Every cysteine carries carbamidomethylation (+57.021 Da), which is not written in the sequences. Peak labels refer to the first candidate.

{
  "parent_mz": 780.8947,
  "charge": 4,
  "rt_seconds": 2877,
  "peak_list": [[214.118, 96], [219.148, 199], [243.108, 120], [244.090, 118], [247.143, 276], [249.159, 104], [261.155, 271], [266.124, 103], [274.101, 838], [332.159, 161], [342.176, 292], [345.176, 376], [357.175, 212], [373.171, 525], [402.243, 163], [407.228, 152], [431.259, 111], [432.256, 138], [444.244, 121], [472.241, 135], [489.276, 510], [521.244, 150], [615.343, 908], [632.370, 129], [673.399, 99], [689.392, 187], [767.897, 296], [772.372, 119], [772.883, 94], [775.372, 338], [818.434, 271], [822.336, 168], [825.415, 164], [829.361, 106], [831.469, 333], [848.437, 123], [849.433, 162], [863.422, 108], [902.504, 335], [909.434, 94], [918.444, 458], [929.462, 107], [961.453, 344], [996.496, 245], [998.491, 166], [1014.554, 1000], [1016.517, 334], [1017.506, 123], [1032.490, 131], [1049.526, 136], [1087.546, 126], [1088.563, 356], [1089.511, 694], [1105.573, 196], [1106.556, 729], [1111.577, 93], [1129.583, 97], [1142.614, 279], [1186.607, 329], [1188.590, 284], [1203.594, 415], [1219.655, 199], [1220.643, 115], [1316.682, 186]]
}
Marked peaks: none made
Candidates: none found
Observed mass: 3119.550 Da

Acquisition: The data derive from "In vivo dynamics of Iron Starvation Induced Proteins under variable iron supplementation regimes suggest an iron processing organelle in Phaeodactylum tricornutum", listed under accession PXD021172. The sample was obtained from Phaeodactylum tricornutum. Proteolysis was carried out with trypsin. MS used: Q Exactive Plus.